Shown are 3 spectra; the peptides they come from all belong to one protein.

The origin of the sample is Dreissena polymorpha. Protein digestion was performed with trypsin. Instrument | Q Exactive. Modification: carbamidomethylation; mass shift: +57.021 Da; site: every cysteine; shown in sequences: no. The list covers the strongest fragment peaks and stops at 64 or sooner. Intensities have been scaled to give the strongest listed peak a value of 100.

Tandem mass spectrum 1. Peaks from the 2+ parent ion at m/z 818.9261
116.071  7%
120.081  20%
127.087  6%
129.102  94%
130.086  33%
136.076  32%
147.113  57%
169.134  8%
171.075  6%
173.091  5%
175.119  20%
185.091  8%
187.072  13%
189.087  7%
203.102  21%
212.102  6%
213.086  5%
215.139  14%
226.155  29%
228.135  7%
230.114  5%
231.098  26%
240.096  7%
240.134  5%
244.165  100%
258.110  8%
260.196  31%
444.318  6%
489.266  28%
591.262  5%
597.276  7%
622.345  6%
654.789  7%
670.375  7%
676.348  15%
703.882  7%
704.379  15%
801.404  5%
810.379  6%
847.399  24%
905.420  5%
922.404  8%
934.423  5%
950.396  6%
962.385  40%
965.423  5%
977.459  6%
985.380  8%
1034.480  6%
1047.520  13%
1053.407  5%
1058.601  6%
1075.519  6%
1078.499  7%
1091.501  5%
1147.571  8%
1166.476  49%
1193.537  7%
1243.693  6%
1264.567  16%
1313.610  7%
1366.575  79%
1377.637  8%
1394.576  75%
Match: TEYGQEKEIDAIIK (prob. 99%)
Fragment matches: 147.113 = y(1), 260.196 = y(2), 444.318 = y(4), 1058.601 = y(9), 1243.693 = y(11), 622.345 = y(11)++, 703.882 = y(12)++, 231.098 = b(2), 965.423 = b(8), 1078.499 = b(9), 1193.537 = b(10), 597.276 = b(10)++, 1264.567 = b(11), 1377.637 = b(12), 129.102 = y(1)-H2O, 130.086 = y(1)-NH3, 213.086 = b(2)-H2O, 203.102 = a(2), 136.076 = immonium Y
Apparently also in the isolation window: ITDDDRMDFGPMPK [z=2] - 215.139 = b(2), 244.165 = y(2), 676.348 = y(6), 962.385 = b(8), 1166.476 = b(10), 1394.576 = b(12)

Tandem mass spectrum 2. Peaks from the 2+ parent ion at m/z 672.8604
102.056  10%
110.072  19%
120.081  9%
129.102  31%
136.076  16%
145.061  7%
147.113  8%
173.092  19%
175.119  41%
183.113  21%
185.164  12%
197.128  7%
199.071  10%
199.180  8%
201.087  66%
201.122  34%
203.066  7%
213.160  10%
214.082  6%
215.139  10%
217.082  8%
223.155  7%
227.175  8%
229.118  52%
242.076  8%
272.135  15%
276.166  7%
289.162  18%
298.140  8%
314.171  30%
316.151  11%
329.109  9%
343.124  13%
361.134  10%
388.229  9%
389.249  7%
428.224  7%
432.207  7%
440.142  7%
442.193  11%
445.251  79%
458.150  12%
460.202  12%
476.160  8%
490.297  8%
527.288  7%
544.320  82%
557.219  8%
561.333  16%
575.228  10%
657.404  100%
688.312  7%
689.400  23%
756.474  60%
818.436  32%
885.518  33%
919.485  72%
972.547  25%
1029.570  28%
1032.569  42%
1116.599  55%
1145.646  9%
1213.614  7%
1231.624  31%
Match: IDSGSEVIVGVNR (prob. 99%)
Fragment matches: 175.119 = y(1), 289.162 = y(2), 388.229 = y(3), 445.251 = y(4), 544.320 = y(5), 657.404 = y(6), 756.474 = y(7), 885.518 = y(8), 972.547 = y(9), 1029.570 = y(10), 1116.599 = y(11), 1231.624 = y(12), 229.118 = b(2), 316.151 = b(3), 460.202 = b(5), 688.312 = b(7), 272.135 = y(2)-NH3, 428.224 = y(4)-NH3, 527.288 = y(5)-NH3, 1213.614 = y(12)-H2O, 298.140 = b(3)-H2O, 442.193 = b(5)-H2O, 201.122 = a(2), 432.207 = a(5), 145.061 = int SG, 185.164 = int VI-CO, 199.071 = int SE-H2O, 203.066 = int DS, 213.160 = int VI, 217.082 = int SE, 361.134 = int SGSE, 102.056 = immonium E

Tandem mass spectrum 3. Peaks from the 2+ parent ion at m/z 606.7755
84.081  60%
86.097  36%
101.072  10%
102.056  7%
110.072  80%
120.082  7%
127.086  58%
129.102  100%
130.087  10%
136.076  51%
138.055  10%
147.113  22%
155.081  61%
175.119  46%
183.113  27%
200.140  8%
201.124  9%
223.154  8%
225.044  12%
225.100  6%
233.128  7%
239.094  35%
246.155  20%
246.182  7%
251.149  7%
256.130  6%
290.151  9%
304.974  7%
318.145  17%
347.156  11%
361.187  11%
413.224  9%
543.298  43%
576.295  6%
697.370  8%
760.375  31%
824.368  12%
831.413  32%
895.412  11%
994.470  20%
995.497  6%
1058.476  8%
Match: GPYATM(+15.99)YTHR (prob. 99%)
Fragment matches: 175.119 = y(1), 413.224 = y(3), 576.295 = y(4), 824.368 = y(6), 895.412 = y(7), 1058.476 = y(8), 155.081 = b(2), 318.145 = b(3), 760.375 = y(6)-CH4SO, 831.413 = y(7)-CH4SO, 994.470 = y(8)-CH4SO, 127.086 = a(2), 290.151 = a(3), 110.072 = immonium H, 136.076 = immonium Y

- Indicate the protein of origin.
  methylmalonyl-CoA mutase (DPMN_058799, A0A9D4C2V9).

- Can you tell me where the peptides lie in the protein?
  GPYATMYTHR (102-111), IDSGSEVIVGVNR (487-499), TEYGQEKEIDAIIK (597-610).

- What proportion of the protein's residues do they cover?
  Residues covered: 37; residues in the protein: 759; coverage: 5%.